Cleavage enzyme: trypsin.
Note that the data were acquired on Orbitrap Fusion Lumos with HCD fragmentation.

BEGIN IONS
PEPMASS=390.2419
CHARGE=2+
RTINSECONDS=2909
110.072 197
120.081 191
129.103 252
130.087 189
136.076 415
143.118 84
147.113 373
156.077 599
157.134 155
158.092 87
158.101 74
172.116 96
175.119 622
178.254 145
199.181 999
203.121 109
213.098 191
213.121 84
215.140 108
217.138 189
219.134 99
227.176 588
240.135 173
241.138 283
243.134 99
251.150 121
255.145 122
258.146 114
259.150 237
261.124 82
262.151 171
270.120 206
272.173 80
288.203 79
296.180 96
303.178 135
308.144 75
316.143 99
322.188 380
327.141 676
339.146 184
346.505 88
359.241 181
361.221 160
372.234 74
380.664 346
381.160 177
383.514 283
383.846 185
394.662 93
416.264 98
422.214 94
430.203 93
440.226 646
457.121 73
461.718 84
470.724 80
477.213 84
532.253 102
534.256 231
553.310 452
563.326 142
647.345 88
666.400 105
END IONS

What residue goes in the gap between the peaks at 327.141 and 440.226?
Difference 113.085, in line with leucine or isoleucine (L/I) (residue mass 113.084).

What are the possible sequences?
1. ILILGGGH (high)

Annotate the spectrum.
y1 156.077
y2 213.098
y3 270.120
y4 327.141
y5 440.226
y6 553.310
y7 666.400
b2 227.176
a2 199.181
imm(H) 110.072

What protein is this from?
Xanthine dehydrogenase subunit A (pucA_2, A0AAC9MUN8, Neomoorella thermoacetica), residues 99 to 106 (shared; other genes: 1).

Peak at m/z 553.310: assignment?
That peak, m/z 553.310, is y6: the last 6 residues (ILGGGH), charge 1+.

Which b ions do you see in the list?
b2.

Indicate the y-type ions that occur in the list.
y1, y2, y3, y4, y5, y6 and y7.